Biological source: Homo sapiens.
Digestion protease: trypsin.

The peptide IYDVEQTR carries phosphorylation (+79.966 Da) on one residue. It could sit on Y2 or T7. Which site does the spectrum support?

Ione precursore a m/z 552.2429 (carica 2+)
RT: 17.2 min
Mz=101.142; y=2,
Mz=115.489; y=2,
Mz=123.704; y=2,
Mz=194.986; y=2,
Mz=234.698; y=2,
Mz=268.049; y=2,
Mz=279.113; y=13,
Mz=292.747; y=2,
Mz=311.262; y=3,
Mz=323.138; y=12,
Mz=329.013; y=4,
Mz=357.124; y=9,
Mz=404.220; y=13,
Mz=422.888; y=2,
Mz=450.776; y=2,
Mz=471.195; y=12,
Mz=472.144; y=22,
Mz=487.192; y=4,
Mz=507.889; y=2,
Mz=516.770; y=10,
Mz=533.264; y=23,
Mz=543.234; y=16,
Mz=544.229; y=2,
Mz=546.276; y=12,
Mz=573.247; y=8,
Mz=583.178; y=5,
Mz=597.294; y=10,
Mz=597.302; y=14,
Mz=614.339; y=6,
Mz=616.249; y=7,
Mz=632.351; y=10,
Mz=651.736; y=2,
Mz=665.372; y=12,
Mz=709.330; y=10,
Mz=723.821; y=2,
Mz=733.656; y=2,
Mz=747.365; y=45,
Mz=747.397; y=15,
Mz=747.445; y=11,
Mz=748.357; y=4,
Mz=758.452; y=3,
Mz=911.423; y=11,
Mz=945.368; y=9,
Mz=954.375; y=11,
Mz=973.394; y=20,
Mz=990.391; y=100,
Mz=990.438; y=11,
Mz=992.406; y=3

Judged by b3+ at 472.144, y4+ at 533.264 and y6+ at 747.365, the fit is to Y2 and not to T7. Result: site Y2, IY[Phospho]DVEQTR.

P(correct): 99%
Ion assignments: 357.124 b2+; 404.220 y3+; 472.144 b3+; 487.192 y7-NH3++; 533.264 y4+; 543.234 p-H2O++; 747.365 y6+; 990.391 y7+